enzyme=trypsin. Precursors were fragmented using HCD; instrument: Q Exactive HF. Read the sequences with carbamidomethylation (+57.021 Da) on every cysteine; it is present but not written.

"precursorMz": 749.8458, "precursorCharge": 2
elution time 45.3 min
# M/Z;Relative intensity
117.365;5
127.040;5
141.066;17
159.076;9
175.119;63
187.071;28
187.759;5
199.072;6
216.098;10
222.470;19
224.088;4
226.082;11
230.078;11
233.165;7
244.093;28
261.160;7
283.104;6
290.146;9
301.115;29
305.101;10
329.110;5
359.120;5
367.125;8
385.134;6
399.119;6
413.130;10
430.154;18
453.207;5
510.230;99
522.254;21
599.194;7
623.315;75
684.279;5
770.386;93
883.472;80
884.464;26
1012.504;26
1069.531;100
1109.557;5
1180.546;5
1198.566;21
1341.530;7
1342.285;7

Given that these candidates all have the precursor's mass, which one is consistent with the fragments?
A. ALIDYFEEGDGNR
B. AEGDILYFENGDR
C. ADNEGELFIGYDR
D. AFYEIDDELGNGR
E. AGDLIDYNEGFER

C
Per candidate, the matched b and y ions number 1 for A, 2 for B, 13 for C, 1 for D and 2 for E.

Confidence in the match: firm, 99%
Peak annotations:
- y9, 1069.531
- y4, 510.230
- y6, 770.386
- y7, 883.472
- y5, 623.315
- y1, 175.119
- b3, 301.115
- NE internal, 244.093
- b2, 187.071
- y8, 1012.504
- y10, 1198.566
- b4, 430.154
- DN internal, 230.078
- NE-18 internal, 226.082
- NE-28 internal, 216.098
- b4-17, 413.130
- a2, 159.076
- y2, 290.146
- b6-17, 599.194
- LF-28 internal, 233.165
- LF internal, 261.160
- b3-18, 283.104
- y3, 453.207
- DNE internal, 359.120